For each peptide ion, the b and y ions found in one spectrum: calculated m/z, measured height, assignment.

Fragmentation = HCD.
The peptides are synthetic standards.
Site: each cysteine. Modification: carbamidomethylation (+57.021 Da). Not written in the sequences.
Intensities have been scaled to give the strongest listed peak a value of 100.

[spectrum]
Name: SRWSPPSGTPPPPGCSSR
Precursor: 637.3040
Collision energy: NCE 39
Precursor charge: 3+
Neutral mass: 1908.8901
    175.1190;29 (y1)
    244.1404;10 (b2)
    307.6559;8 (b5(2+))
    332.1476;27 (y6(2+))
    349.1830;7 (y3)
    356.1823;13 (b6(2+))
    380.6740;87 (y7(2+))
    429.2003;51 (y8(2+))
    477.7267;18 (y9(2+))
    478.7329;6 (b9(2+))
    509.2137;3 (y4)
    517.2518;37 (b4)
    566.2351;13 (y5)
    614.3045;3 (b5)
    663.2879;77 (y6)
    760.3406;100 (y7)
    798.3893;11 (b7)
    855.4108;15 (b8)
    857.3934;76 (y8)
    954.4462;33 (y9)
    956.4584;25 (b9)

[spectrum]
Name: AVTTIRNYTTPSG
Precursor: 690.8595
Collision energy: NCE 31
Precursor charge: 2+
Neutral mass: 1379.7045
    163.0713;4 (y2)
    171.1128;9 (b2)
    260.1241;100 (y3)
    272.1605;2 (b3)
    361.1718;10 (y4)
    642.3933;2 (b6)
    756.4363;2 (b7)
    895.4268;4 (y8)
    919.4996;5 (b8)
    1008.5109;2 (y9)
    1020.5472;9 (b9)
    1109.5586;3 (y10)
    1121.5950;46 (b10)
    1210.6062;8 (y11)

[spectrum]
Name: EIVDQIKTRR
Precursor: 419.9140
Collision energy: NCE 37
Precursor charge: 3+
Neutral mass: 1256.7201
    175.1190;87 (y1)
    243.1339;4 (b2)
    280.6850;8 (y4(2+))
    331.2201;3 (y2)
    337.2270;12 (y5(2+))
    401.2563;90 (y6(2+))
    432.2677;8 (y3)
    458.7698;100 (y7(2+))
    464.2609;3 (b8(2+))
    508.3040;89 (y8(2+))
    560.3627;13 (y4)
    564.8460;4 (y9(2+))
    673.4468;5 (y5)

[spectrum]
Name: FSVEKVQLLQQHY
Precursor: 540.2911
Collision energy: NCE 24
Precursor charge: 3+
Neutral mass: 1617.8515
    182.0812;3 (y1)
    235.1077;63 (b2)
    288.1323;2 (y4(2+))
    319.1401;8 (y2)
    334.1761;1 (b3)
    344.6743;6 (y5(2+))
    401.2163;4 (y6(2+))
    409.7240;6 (b7(2+))
    447.1987;5 (y3)
    463.2187;3 (b4)
    465.2456;2 (y7(2+))
    466.2660;8 (b8(2+))
    522.8080;4 (b9(2+))
    575.2573;15 (y4)
    578.8273;11 (y9(2+))
    643.3486;34 (y10(2+))
    688.3413;11 (y5)
    690.3821;1 (b6)
    692.8828;100 (y11(2+))
    719.3961;1 (b12(2+))
    736.3988;78 (y12(2+))
    801.4254;6 (y6)
    818.4407;2 (b7)
    929.4839;3 (y7)
    931.5247;5 (b8)
    1028.5524;2 (y8)

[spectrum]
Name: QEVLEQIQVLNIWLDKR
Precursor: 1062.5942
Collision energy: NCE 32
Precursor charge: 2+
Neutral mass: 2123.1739
    175.1190;24 (y1)
    258.1085;61 (b2)
    303.2139;100 (y2)
    357.1768;73 (b3)
    418.2408;25 (y3)
    470.2609;32 (b4)
    531.3250;23 (y4)
    599.3035;25 (b5)
    717.4042;51 (y5)
    727.3621;19 (b6)
    763.4461;11 (y12(2+))
    827.9674;9 (y13(2+))
    830.4883;19 (y6)
    840.4462;17 (b7)
    884.5094;13 (y14(2+))
    934.0436;19 (y15(2+))
    944.5312;49 (y7)
    968.5048;4 (b8)
    1057.6152;72 (y8)
    1067.5731;13 (b9)
    1156.6837;36 (y9)
    1284.7423;83 (y10)
    1397.8263;37 (y11)
    1525.8849;27 (y12)

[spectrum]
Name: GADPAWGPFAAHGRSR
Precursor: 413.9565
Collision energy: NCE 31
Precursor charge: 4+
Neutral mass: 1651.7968
    129.0659;24 (b2)
    175.1190;8 (y1)
    244.0928;11 (b3)
    262.1510;3 (y2)
    306.6699;10 (y5(2+))
    333.5141;18 (y9(3+))
    341.1456;6 (b4)
    342.1884;18 (y6(2+))
    377.7070;60 (y7(2+))
    451.2412;66 (y8(2+))
    470.5777;3 (y13(3+))
    475.2736;6 (y4)
    499.7676;61 (y9(2+))
    528.2783;100 (y10(2+))
    612.3325;8 (y5)
    621.3180;66 (y11(2+))
    655.2834;5 (b7)
    656.8365;43 (y12(2+))
    683.3696;4 (y6)
    754.4067;3 (y7)
    901.4751;1 (y8)

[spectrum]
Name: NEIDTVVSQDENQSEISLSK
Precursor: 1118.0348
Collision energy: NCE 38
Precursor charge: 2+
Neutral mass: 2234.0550
    147.1128;12 (y1)
    234.1448;36 (y2)
    244.0928;100 (b2)
    347.2289;9 (y3)
    357.1768;48 (b3)
    434.2609;45 (y4)
    472.2038;17 (b4)
    547.3450;22 (y5)
    573.2515;18 (b5)
    672.3199;4 (b6)
    676.3876;8 (y6)
    763.4196;17 (y7)
    891.4782;3 (y8)
    1005.5211;10 (y9)
    1134.5637;3 (y10)
    1249.5907;10 (y11)
    1464.6813;15 (y13)
    1563.7496;11 (y14)

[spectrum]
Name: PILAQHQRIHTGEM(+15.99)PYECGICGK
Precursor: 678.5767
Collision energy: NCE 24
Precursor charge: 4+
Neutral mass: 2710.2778
    204.1343;8 (y2)
    211.1441;17 (b2)
    364.1649;17 (y3)
    494.6039;8 (b13(3+))
    534.2704;17 (y5)
    542.2335;42 (y9(2+))
    543.6157;100 (b14(3+))
    630.3210;25 (b16(3+))
    673.3353;67 (b17(3+))
    694.3011;50 (y6)
    741.4022;25 (b13(2+))
    814.9199;92 (b14(2+))
    823.3437;67 (y7)
    834.3876;33 (y21(3+))
    944.9780;8 (b16(2+))
    1009.4993;17 (b17(2+))
    1083.4598;25 (y9)